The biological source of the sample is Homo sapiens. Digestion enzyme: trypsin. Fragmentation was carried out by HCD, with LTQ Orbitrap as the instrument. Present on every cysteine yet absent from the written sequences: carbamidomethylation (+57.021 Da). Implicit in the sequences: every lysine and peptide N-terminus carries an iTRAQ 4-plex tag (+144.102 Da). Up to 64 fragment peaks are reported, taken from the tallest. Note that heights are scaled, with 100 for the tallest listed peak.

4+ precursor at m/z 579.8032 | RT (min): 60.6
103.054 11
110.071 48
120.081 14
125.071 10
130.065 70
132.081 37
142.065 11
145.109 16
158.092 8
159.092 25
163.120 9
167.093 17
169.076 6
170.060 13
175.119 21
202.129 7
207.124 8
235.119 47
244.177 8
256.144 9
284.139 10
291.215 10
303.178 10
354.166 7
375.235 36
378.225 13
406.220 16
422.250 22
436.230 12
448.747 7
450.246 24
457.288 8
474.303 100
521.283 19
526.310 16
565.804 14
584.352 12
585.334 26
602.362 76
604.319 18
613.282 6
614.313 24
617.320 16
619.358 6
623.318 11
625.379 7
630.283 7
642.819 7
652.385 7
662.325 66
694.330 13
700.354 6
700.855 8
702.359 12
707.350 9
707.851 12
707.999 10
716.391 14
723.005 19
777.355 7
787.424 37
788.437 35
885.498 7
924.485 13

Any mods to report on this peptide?
No, nothing to report.

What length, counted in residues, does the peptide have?
19 residues in total.

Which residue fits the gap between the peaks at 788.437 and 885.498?
The gap amounts to 97.061; the matching residue is proline (P) at residue mass 97.053.

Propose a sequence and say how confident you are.
VVGGCVAHPHSWPWQVSLR
Est. probability: 0.99

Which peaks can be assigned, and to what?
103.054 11 n/a
110.071 48 imm. H
120.081 14 n/a
125.071 10 n/a
130.065 70 n/a
132.081 37 n/a
142.065 11 n/a
145.109 16 whole tag
158.092 8 y1-NH3+
159.092 25 imm. W
163.120 9 n/a
167.093 17 n/a
169.076 6 n/a
170.060 13 n/a
175.119 21 y1+
202.129 7 n/a
207.124 8 int HP-CO
235.119 47 int HP
244.177 8 b1+
256.144 9 int WP-CO
284.139 10 int WP
291.215 10 n/a
303.178 10 n/a
354.166 7 n/a
375.235 36 y3+
378.225 13 n/a
406.220 16 n/a
422.250 22 n/a
436.230 12 n/a
448.747 7 n/a
450.246 24 n/a
457.288 8 b4+
474.303 100 y4+
521.283 19 n/a
526.310 16 n/a
565.804 14 n/a
584.352 12 y5-H2O+
585.334 26 y5-NH3+
602.362 76 y5+
604.319 18 n/a
613.282 6 n/a
614.313 24 b11-H2O++
617.320 16 b5+
619.358 6 n/a
623.318 11 b11++
625.379 7 n/a
630.283 7 n/a
642.819 7 n/a
652.385 7 n/a
662.325 66 n/a
694.330 13 n/a
700.354 6 n/a
700.855 8 n/a
702.359 12 n/a
707.350 9 b12-H2O++
707.851 12 b12-H2O++ isotope
707.999 10 n/a
716.391 14 b6+
723.005 19 n/a
777.355 7 n/a
787.424 37 b7+
788.437 35 y6+
885.498 7 y7+
924.485 13 b8+

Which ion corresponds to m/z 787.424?
That peak, m/z 787.424, is b7+: the first 7 residues (VVGGCVA), charge 1+.

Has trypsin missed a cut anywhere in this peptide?
No site was missed.

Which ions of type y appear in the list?
y1, y3, y4, y5, y6 and y7.